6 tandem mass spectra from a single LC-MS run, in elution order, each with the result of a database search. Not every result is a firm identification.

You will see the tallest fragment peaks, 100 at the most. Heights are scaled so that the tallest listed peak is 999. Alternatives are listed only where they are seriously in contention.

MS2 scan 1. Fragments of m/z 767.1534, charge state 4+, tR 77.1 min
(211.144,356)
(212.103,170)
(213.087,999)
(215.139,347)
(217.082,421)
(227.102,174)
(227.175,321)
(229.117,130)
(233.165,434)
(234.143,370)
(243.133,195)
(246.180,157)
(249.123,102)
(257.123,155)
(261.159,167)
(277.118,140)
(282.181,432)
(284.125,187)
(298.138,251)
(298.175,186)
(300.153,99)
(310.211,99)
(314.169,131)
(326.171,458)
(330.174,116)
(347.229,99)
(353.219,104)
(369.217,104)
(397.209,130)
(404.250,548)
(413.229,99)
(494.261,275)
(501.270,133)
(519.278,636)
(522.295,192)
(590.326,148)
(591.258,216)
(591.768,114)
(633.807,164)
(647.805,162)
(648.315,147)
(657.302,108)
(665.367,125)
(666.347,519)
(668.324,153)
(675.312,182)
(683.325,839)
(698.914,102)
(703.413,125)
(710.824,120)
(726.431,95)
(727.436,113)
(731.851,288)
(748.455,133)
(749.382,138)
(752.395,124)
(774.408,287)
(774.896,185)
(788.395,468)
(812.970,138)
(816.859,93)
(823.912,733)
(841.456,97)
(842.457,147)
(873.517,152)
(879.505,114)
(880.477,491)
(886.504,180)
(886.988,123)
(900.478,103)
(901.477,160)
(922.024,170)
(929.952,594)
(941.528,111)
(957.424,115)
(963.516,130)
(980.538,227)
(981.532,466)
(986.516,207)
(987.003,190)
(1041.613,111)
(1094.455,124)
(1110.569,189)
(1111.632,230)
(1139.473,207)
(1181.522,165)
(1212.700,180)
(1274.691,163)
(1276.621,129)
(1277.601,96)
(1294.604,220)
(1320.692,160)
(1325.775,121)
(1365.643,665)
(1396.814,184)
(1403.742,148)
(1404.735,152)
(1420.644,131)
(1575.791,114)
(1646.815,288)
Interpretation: ILYDDAEHHSIAPLAPDLLTITFN[Deamidated]GLSK
Probability correct: 99%
Mass error: +2.9 ppm | Source protein: Glutamate-pyruvate aminotransferase AlaA (alaA, P0A959) | Organism: Escherichia coli | Precursor neutral mass: 3064.584 Da
Annotation: 234.143 is y2, 347.229 is y3, 404.250 is y4, 519.278 is y5, 666.347 is y6, 880.477 is y8, 981.532 is y9, 227.175 is b2, 957.424 is b8, 1181.522 is b10, 1294.604 is b11, 647.805 is b11++, 1365.643 is b12, 683.325 is b12++, 731.851 is b13++, 1575.791 is b14, 788.395 is b14++, 1646.815 is b15, 823.912 is b15++, 929.952 is b17++, 501.270 is y5-H2O, 749.382 is y7-H2O, 963.516 is y9-H2O, 842.457 is y16-NH3++, 211.144 is int. PL, 213.087 is int. PD, 215.139 is int. LT, 229.117 is int. DL, 249.123 is int. TF, 282.181 is int. IAP, 284.125 is int. APD, 326.171 is int. PDL, 353.219 is int. APLA, 397.209 is int. LAPD, 494.261 is int. PLAPD

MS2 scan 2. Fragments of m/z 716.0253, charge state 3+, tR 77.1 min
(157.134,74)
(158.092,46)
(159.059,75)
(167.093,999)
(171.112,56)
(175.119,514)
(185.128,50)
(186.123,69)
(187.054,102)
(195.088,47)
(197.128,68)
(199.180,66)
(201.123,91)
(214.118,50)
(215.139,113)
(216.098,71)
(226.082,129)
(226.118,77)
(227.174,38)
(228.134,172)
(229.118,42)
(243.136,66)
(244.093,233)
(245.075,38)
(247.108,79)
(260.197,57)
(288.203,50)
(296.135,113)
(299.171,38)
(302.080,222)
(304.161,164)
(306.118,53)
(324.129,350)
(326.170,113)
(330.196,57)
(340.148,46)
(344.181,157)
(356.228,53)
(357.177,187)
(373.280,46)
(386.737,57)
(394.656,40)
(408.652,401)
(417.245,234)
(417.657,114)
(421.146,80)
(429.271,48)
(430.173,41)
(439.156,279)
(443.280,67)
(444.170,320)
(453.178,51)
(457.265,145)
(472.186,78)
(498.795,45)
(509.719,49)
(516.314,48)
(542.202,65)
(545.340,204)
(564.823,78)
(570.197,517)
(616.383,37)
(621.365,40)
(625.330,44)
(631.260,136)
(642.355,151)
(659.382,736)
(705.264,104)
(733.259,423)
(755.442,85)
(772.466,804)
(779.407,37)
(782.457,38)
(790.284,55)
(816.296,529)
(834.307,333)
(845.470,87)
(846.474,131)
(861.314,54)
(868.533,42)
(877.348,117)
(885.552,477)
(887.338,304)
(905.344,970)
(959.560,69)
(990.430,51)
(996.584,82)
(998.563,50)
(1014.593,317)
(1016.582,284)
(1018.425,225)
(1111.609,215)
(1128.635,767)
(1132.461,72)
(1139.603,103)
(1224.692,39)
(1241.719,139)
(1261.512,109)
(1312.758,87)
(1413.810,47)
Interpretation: [Carbamidomethyl]-HEDMYTAINELINKLER
Probability correct: 55%
Could also be: H[Carbamidomethyl]EDMYTAINELINKLER (35%)
The doubt is over which residue is modified.
Source protein: Ribosome-associated factor Y (yfiA, P0AD51) | Organism: Escherichia coli | Precursor neutral mass: 2145.054 Da
Annotation (top candidate): 175.119 is y1, 304.161 is y2, 417.245 is y3, 545.340 is y4, 659.382 is y5, 330.196 is y5++, 772.466 is y6, 386.737 is y6++, 885.552 is y7, 443.280 is y7++, 1014.593 is y8, 1128.635 is y9, 564.823 is y9++, 1241.719 is y10, 621.365 is y10++, 1312.758 is y11, 1413.810 is y12, 195.088 is b1, 324.129 is b2, 439.156 is b3, 570.197 is b4, 733.259 is b5, 834.307 is b6, 417.657 is b6++, 905.344 is b7, 453.178 is b7++, 1018.425 is b8, 509.719 is b8++, 1132.461 is b9, 1261.512 is b10, 631.260 is b10++, 158.092 is y1-NH3, 642.355 is y5-NH3, 755.442 is y6-NH3, 996.584 is y8-H2O, 498.795 is y8-H2O++, 1111.609 is y9-NH3, 1224.692 is y10-NH3, 306.118 is b2-H2O, 421.146 is b3-H2O, 816.296 is b6-H2O, 408.652 is b6-H2O++, 887.338 is b7-H2O, 444.170 is b7-H2O++, 167.093 is a1, 296.135 is a2, 542.202 is a4, 705.264 is a5, 877.348 is a7, 990.430 is a8, 157.134 is int. AI-CO, 185.128 is int. AI, 199.180 is int. LI-CO, 215.139 is int. EL-CO, 216.098 is int. NE-CO, 226.082 is int. NE-H2O, 227.174 is int. LI, 228.134 is int. IN, 243.136 is int. EL, 244.093 is int. NE, 245.075 is int. ED, 299.171 is int. AIN, 356.228 is int. INK, 357.177 is int. INE

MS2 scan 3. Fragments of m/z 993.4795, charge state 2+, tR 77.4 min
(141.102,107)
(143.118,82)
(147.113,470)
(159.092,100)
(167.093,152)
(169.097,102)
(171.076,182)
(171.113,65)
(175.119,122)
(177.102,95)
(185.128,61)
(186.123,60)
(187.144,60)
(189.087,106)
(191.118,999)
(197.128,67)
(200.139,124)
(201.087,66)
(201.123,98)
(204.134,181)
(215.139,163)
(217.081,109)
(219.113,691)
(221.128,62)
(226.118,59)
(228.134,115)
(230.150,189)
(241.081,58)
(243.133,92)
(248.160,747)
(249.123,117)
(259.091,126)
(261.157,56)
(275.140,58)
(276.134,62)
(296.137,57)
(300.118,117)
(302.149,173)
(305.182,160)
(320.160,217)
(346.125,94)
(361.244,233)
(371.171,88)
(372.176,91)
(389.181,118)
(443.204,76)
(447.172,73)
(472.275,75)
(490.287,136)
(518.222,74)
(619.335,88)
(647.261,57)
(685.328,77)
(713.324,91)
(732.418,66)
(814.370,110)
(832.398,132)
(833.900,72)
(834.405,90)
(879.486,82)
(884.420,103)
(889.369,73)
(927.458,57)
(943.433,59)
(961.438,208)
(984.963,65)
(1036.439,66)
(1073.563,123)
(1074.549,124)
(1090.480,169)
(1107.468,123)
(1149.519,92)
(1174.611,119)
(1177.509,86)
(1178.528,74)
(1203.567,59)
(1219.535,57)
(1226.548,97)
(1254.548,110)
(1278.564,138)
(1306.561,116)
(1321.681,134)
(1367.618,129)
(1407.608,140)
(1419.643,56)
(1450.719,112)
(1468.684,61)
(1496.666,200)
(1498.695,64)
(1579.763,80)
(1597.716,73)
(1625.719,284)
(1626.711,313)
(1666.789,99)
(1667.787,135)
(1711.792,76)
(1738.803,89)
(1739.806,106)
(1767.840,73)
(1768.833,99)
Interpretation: AFTSEEFTH[Carbamidomethyl]FLEELTK
Probability correct: 90%
Mass error: +1.3 ppm | Source protein: Enolase (eno, P0A6Q1) | Organism: Escherichia coli | Precursor neutral mass: 1984.944 Da
Annotation: 147.113 is y1, 248.160 is y2, 361.244 is y3, 490.287 is y4, 619.335 is y5, 732.418 is y6, 879.486 is y7, 1073.563 is y8, 1174.611 is y9, 1321.681 is y10, 1450.719 is y11, 1579.763 is y12, 1666.789 is y13, 833.900 is y13++, 1767.840 is y14, 884.420 is y14++, 219.113 is b2, 320.160 is b3, 1107.468 is b9, 1254.548 is b10, 1367.618 is b11, 1496.666 is b12, 1625.719 is b13, 1738.803 is b14, 230.150 is y2-H2O, 472.275 is y4-H2O, 302.149 is b3-H2O, 389.181 is b4-H2O, 518.222 is b5-H2O, 647.261 is b6-H2O, 191.118 is a2, 1226.548 is a10, 1597.716 is a13, 984.963 is parent-NH3++, 171.076 is int. TS-H2O, 187.144 is int. LT-CO, 189.087 is int. TS, 197.128 is int. LT-H2O, 215.139 is int. LT, 217.081 is int. SE, 221.128 is int. FT-CO, 241.081 is int. EE-H2O, 243.133 is int. LE, 249.123 is int. FT, 259.091 is int. EE, 261.157 is int. FL, 296.137 is int. TH[Carbamidomethyl], 346.125 is int. SEE, 372.176 is int. LEE, 443.204 is int. FTH[Carbamidomethyl], 447.172 is int. TSEE, 834.405 is y13++ 13C, 1626.711 is b13 13C, 1667.787 is y13 13C, 1739.806 is b14 13C, 1768.833 is y14 13C

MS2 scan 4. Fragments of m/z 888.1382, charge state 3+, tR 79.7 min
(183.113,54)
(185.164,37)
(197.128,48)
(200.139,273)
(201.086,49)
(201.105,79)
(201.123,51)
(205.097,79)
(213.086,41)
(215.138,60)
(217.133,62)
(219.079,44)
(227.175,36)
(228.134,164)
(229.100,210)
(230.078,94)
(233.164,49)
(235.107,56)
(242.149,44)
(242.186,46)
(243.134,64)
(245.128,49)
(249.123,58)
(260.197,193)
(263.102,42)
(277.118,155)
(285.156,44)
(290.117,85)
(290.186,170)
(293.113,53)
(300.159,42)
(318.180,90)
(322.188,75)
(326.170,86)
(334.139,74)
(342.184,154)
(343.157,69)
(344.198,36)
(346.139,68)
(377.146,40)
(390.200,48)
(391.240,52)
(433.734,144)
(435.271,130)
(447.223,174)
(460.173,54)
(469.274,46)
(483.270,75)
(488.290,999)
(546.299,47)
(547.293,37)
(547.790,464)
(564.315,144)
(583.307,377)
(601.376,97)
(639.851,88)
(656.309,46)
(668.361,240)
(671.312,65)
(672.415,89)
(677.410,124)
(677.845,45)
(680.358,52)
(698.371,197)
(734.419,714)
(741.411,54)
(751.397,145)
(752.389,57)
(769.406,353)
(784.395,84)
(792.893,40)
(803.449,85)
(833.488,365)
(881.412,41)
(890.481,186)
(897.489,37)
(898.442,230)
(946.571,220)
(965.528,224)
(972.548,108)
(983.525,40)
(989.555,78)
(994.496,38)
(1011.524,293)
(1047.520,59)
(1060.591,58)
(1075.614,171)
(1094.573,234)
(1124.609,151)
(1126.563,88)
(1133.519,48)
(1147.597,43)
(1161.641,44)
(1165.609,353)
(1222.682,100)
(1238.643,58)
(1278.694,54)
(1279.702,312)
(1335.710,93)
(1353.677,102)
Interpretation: NLGFSHLEIINDFTAVSMAIPMLK at M+1
Probability correct: 90%
Source protein: Glucokinase (glk, P0A6V9) | Organism: Escherichia coli | Precursor neutral mass: 2661.393 Da (M+1 peak)
Annotation: 260.197 is y2, 391.240 is y3, 488.290 is y4, 601.376 is y5, 672.415 is y6, 803.449 is y7, 890.481 is y8, 989.555 is y9, 1060.591 is y10, 1161.641 is y11, 228.134 is b2, 285.156 is b3, 656.309 is b6, 769.406 is b7, 898.442 is b8, 1011.524 is b9, 1124.609 is b10, 1238.643 is b11, 1353.677 is b12, 242.186 is y2-H2O, 751.397 is b7-H2O, 881.412 is b8-NH3, 994.496 is b9-NH3, 792.893 is b14-NH3++, 200.139 is a2, 983.525 is a9, 290.117 is int. SMA, 318.180 is int. LGF, 342.184 is int. IPM, 377.146 is int. NDF

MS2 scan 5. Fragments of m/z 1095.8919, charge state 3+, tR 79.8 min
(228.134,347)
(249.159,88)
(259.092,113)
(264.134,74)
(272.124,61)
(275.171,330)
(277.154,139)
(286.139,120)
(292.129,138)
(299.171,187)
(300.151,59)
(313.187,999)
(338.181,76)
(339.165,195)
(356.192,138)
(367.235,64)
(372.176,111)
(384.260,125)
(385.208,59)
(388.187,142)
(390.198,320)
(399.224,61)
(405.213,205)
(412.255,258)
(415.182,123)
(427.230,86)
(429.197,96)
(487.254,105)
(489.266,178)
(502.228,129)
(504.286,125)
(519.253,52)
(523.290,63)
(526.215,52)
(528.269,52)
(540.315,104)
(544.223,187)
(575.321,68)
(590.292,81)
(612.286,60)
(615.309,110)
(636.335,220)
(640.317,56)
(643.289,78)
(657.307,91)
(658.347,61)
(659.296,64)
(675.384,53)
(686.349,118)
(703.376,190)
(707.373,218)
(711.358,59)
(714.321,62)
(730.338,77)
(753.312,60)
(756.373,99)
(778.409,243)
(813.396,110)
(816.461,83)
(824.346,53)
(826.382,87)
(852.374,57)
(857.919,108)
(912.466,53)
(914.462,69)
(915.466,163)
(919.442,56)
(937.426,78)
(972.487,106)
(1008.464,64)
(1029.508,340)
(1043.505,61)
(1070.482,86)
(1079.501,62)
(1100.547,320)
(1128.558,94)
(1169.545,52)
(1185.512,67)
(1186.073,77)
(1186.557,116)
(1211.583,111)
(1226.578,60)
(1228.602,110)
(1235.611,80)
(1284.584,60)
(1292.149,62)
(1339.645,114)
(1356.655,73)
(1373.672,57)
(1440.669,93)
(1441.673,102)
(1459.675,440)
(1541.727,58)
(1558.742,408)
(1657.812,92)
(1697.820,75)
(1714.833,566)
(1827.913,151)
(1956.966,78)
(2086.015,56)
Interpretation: IAQVQYLVDGLEEIGVVCQQAGGHAAFVDAGK
Probability correct: 99%
Mass error: +1.2 ppm | Source protein: Tryptophanase (tnaA, Q8XB34) | Organism: Escherichia coli | Precursor neutral mass: 3284.654 Da
Annotation: 275.171 is y3, 390.198 is y4, 489.266 is y5, 636.335 is y6, 707.373 is y7, 778.409 is y8, 915.466 is y9, 972.487 is y10, 1029.508 is y11, 1100.547 is y12, 1228.602 is y13, 1356.655 is y14, 1459.675 is y15, 730.338 is y15++, 1558.742 is y16, 1657.812 is y17, 1714.833 is y18, 857.919 is y18++, 1827.913 is y19, 914.462 is y19++, 1956.966 is y20, 2086.015 is y21, 1043.505 is y21++, 1128.558 is y23++, 1186.073 is y24++, 1235.611 is y25++, 1292.149 is y26++, 1373.672 is y27++, 313.187 is b3, 412.255 is b4, 540.315 is b5, 703.376 is b6, 816.461 is b7, 1211.583 is y13-NH3, 1339.645 is y14-NH3, 1441.673 is y15-H2O, 1541.727 is y16-NH3, 1697.820 is y18-NH3, 523.290 is b5-NH3, 686.349 is b6-NH3, 384.260 is a4, 675.384 is a6, 228.134 is int. QV, 249.159 is int. YL-CO, 259.092 is int. EE, 264.134 is int. QY-CO, 272.124 is int. VDG, 277.154 is int. YL, 286.139 is int. DGL, 292.129 is int. QY, 299.171 is int. AQV, 356.192 is int. QVQ, 372.176 is int. LEE, 385.208 is int. LVDG, 399.224 is int. EIGV, 405.213 is int. QYL, 415.182 is int. DGLE, 427.230 is int. AQVQ, 429.197 is int. GLEE, 519.253 is int. QVQY

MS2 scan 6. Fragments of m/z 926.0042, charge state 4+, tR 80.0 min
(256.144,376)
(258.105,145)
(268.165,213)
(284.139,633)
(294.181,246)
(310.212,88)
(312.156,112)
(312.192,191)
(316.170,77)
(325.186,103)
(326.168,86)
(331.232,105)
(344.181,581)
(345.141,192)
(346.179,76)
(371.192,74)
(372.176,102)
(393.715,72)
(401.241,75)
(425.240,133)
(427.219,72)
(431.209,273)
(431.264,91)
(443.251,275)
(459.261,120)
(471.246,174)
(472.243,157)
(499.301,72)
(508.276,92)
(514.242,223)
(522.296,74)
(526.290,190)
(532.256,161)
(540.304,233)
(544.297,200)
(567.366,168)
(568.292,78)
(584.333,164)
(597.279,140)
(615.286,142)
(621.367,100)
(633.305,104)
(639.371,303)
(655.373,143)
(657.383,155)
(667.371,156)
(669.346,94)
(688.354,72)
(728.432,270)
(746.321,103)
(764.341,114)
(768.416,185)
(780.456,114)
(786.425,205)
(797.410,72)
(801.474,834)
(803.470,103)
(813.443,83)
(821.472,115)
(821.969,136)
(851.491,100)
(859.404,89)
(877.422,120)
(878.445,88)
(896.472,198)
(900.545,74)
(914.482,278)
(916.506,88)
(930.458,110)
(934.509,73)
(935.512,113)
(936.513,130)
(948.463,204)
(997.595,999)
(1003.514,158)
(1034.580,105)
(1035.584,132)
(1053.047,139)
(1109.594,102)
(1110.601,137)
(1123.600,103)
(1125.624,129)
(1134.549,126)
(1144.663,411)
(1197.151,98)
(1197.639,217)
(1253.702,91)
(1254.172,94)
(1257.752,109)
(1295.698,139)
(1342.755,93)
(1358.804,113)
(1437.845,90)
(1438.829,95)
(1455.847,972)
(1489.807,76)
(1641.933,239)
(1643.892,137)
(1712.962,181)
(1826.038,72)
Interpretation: TLEVTLEQPVPWFTTMLAWPTLFPVPHHVIAK at M+2
Probability correct: 99%
Source protein: Probable deoxycholate-binding periplasmic protein YgiS (ygiS, Q46863) | Organism: Escherichia coli | Precursor neutral mass: 3699.988 Da (M+2 peak)
Annotation: 331.232 is y3, 567.366 is y5, 801.474 is y7, 401.241 is y7++, 900.545 is y8, 997.595 is y9, 499.301 is y9++, 1144.663 is y10, 1257.752 is y11, 1358.804 is y12, 1455.847 is y13, 728.432 is y13++, 1641.933 is y14, 821.472 is y14++, 1712.962 is y15, 1826.038 is y16, 344.181 is b3, 443.251 is b4, 544.297 is b5, 657.383 is b6, 786.425 is b7, 914.482 is b8, 1110.601 is b10, 1123.600 is b29+++, 1437.845 is y13-H2O, 1438.829 is y13-NH3, 326.168 is b3-H2O, 425.240 is b4-H2O, 526.290 is b5-H2O, 639.371 is b6-H2O, 768.416 is b7-H2O, 896.472 is b8-H2O, 256.144 is int. PW-CO, 284.139 is int. PW, 294.181 is int. PVP, 312.192 is int. PTL, 316.170 is int. MLA, 325.186 is int. QPV, 346.179 is int. TML, 371.192 is int. LEQ, 372.176 is int. PHH, 431.209 is int. PWF, 459.261 is int. PTLF, 471.246 is int. VPHH, 472.243 is int. TLEQ, 532.256 is int. PWFT, 584.333 is int. PHHVI, 633.305 is int. PWFTT, 655.373 is int. PHHVIA, 667.371 is int. PVPHHV, 764.341 is int. PWFTTM, 821.969 is y14++ 13C

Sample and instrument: Source species: Escherichia coli. The enzyme used for digestion was trypsin. The mass spectrometer used was Q Exactive, with HCD as the fragmentation method.